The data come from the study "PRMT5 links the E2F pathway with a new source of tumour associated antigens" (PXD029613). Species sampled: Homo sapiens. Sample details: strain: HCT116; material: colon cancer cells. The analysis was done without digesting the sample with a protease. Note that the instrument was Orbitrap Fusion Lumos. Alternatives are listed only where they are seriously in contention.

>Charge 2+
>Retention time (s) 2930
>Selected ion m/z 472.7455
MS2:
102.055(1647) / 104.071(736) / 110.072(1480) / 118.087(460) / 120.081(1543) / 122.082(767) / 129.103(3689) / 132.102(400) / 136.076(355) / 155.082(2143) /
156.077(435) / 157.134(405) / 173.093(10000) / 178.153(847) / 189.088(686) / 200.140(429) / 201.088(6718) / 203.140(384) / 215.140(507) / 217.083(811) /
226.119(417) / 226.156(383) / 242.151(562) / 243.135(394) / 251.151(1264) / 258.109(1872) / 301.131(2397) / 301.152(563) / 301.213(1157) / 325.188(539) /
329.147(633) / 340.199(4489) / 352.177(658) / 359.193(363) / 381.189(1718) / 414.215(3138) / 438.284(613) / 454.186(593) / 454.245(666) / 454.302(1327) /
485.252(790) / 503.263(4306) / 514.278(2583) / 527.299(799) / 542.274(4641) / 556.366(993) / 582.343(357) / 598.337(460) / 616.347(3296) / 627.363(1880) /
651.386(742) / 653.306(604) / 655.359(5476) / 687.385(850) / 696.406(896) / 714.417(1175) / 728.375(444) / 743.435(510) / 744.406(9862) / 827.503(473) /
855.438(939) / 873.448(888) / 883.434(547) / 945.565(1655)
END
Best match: AEGAIYHLA
Match probability: 99%
Formula: C43H65N11O13
Calculated monoisotopic mass: 943.4763 Da
Precursor mass error: +0.1 ppm
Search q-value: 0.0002
Stretches of unproven order: none
Assignments: {"imm E": 102.06, "imm H": 110.07, "imm Y": 136.08, "a2": 173.09, "b2": 201.09, "y2": 203.14, "internal GAI": 242.15, "internal HL": 251.15, "b3": 258.11, "internal YH": 301.13, "a4": 301.15, "b4": 329.15, "y3": 340.20, "internal IYH": 414.22, "y4-H2O": 485.25, "y4": 503.26, "internal IYHL": 527.30, "y5": 616.35, "y6": 687.39, "y7": 744.41, "b8": 855.44, "y8": 873.45}